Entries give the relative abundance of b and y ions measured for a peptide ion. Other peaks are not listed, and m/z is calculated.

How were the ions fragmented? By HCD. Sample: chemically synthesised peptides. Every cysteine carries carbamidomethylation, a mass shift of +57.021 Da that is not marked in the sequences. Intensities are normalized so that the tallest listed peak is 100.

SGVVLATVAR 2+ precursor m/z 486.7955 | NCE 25
145.061 → 3 = b2
175.119 → 3 = y1
244.129 → 78 = b3
246.156 → 4 = y2
315.700 → 1 = y6(2+)
343.198 → 35 = b4
345.224 → 7 = y3
365.235 → 7 = y7(2+)
414.769 → 2 = y8(2+)
446.272 → 31 = y4
456.282 → 14 = b5
517.309 → 92 = y5
527.319 → 4 = b6
630.393 → 100 = y6
729.462 → 63 = y7
828.530 → 2 = y8

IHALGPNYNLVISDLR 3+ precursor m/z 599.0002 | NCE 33
175.119 → 9 = y1
251.150 → 15 = b2
288.203 → 69 = y2
295.176 → 2 = b6(2+)
302.177 → 2 = y5(2+)
322.187 → 18 = b3
352.198 → 2 = b7(2+)
403.230 → 5 = y3
433.730 → 8 = b8(2+)
435.271 → 11 = b4
490.262 → 30 = y4
490.751 → 13 = b9(2+)
492.293 → 19 = b5
547.293 → 11 = b10(2+)
589.346 → 1 = b6
603.346 → 100 = y5
702.414 → 63 = y6
703.389 → 42 = b7
815.499 → 20 = y7
866.452 → 13 = b8
929.541 → 11 = y8
980.495 → 28 = b9
1093.579 → 14 = b10
1192.647 → 3 = b11

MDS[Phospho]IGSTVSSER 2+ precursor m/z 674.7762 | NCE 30
175.119 → 7 = y1
247.075 → 10 = b2
304.162 → 2 = y2
391.194 → 4 = y3
414.073 → 9 = b3
478.226 → 21 = y4
577.294 → 13 = y5
678.342 → 18 = y6
765.374 → 23 = y7
822.395 → 100 = y8
935.479 → 9 = y9
1102.478 → 3 = y10